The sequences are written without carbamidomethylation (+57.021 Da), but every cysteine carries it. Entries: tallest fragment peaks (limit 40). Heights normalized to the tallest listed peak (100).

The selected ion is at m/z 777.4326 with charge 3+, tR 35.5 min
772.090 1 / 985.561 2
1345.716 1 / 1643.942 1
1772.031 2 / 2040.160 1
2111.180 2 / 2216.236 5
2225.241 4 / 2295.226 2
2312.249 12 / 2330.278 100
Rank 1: NRRFVNVVPTFGKKKGPNANS [fairly high, 90%]
Elemental formula: C103H168N34O28; Calculated mass: 2329.2767 Da; Mass error: -0.3 ppm; Intensity explained: 89%; Bonds covered: 7 of 20; Protein: Ubiquitin-like FUBI-ribosomal protein eS30 fusion protein (FAU, P62861); Residues: 113-133; Protein's organism: Homo sapiens; Observed mass: 2329.276 Da
Peak annotations: y13 at 1345.716, y20 at 2216.236, b8 at 985.561, b14 at 1643.942, b15 at 1772.031, b18 at 2040.160, b19 at 2111.180, b20 at 2225.241, prec at 2330.278

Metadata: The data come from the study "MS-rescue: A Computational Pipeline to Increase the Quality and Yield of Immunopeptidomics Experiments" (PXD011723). In terms of species, the sample is from Homo sapiens. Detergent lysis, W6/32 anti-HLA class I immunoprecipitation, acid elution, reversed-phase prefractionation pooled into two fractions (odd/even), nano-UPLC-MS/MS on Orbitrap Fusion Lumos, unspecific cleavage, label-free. Sample conditions: strain: Jurkat; material: cells; health: T-cell acute lymphoblastic leukemia; treatment: lysis with sodium deoxycholate; dose: 0.25% (w/v); extract: HLA class I immunoprecipitation (W6/32); fraction: pooled even fractions. Digestion protocol: none (no protease). The mass spectrometer was Orbitrap Fusion Lumos.